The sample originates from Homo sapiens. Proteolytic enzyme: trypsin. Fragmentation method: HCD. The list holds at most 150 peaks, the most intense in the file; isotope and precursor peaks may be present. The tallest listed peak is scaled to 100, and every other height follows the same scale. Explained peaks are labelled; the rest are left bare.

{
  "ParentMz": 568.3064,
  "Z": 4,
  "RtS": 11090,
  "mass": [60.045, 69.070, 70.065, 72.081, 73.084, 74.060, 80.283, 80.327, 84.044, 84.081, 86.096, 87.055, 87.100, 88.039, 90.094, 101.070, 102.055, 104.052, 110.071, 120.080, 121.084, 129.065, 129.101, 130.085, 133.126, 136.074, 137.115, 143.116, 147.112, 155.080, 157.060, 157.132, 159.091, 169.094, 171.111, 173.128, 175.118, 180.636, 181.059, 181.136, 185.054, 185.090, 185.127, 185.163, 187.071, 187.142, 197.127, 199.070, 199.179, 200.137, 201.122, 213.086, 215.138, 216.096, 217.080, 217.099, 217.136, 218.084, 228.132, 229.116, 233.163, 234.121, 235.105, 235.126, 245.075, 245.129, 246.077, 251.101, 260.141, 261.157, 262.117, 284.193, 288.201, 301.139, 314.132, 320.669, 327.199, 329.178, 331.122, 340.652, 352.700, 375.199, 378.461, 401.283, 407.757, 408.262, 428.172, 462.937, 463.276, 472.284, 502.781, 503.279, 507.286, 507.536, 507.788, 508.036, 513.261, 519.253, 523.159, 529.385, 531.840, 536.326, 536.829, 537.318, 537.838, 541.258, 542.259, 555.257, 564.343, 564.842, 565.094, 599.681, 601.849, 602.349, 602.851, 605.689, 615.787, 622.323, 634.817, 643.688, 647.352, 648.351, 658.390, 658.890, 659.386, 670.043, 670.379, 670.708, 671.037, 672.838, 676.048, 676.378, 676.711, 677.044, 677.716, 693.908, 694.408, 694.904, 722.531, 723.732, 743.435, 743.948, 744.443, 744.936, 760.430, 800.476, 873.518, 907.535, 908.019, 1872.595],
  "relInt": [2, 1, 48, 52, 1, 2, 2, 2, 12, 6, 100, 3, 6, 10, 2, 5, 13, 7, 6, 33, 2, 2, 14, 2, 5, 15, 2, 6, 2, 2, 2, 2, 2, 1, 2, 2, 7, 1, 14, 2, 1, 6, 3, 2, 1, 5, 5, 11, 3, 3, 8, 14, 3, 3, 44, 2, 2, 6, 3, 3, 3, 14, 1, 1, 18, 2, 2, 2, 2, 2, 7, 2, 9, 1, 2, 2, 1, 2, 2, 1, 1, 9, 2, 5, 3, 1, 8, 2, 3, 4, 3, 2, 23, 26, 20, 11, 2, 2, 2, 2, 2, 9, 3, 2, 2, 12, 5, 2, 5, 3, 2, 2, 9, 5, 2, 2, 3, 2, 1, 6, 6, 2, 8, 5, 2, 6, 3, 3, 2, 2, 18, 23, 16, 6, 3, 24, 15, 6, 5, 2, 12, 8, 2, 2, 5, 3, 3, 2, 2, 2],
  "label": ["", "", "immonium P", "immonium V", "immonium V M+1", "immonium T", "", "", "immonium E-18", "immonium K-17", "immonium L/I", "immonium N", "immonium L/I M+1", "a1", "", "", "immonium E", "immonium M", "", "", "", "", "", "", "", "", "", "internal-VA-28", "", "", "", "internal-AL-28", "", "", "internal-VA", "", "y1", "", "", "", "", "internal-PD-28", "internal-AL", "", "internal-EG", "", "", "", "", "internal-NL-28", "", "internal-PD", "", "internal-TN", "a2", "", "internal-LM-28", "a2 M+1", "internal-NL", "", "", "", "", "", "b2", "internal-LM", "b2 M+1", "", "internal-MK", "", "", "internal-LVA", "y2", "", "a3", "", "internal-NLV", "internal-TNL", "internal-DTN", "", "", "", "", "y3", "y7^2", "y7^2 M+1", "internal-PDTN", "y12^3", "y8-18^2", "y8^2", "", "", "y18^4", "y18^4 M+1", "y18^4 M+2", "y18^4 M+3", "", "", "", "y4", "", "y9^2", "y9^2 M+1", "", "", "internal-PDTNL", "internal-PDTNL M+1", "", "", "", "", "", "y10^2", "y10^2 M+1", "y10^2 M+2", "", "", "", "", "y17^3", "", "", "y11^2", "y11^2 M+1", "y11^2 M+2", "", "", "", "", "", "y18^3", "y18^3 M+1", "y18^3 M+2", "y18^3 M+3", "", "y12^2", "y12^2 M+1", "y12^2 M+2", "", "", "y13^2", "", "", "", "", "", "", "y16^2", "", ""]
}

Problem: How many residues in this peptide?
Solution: A total of 20 residues.

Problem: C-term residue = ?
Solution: Arginine, symbol R.

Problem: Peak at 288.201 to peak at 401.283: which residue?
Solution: The observed gap, 113.082, agrees with the residue mass of leucine or isoleucine (L/I), 113.084.

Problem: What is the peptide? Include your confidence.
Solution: DEPDTNLVALMKEEGVKLLR (high, 99%)